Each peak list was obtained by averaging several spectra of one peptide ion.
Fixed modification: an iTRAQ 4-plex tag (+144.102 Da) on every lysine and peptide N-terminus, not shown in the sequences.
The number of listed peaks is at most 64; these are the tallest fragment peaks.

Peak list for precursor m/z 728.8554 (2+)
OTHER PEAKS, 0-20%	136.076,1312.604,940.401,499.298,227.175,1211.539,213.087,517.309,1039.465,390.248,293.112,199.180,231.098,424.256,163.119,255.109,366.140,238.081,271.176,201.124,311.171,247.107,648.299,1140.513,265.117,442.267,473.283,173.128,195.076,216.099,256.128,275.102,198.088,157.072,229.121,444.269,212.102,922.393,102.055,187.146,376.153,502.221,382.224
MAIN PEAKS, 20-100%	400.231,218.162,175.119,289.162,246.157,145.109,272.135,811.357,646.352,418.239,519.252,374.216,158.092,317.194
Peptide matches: {"TATVEYETENR": "almost certain"}
Modified residues: only the fixed ones | Chemical formula: C58[13C]3H97N16[15N]O24 | Stretches of unproven order: T8-E9
Ion assignments: 102.055 (imm. E) | 136.076 (imm. Y) | 145.109 (intact tag) | 158.092 (y_1-NH3) | 173.128 (TV-CO internal) | 175.119 (y_1) | 201.124 (TV internal) | 213.087 (ET-H2O internal) | 218.162 (a_1) | 229.121 (VE internal) | 231.098 (ET internal) | 246.157 (b_1) | 265.117 (EY-CO internal) | 272.135 (y_2-NH3) | 275.102 (EY-H2O internal) | 289.162 (y_2) | 293.112 (EY internal) | 317.194 (b_2) | 390.248 (a_3) | 400.231 (b_3-H2O) | 418.239 (b_3) | 499.298 (b_4-H2O) | 502.221 (y_4-NH3) | 517.309 (b_4) | 519.252 (y_4) | 646.352 (b_5) | 648.299 (y_5) | 811.357 (y_6) | 922.393 (y_7-H2O) | 940.401 (y_7) | 1039.465 (y_8) | 1140.513 (y_9) | 1211.539 (y_10)

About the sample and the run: The sample is from Arabidopsis thaliana. The peptide ions were fragmented by HCD.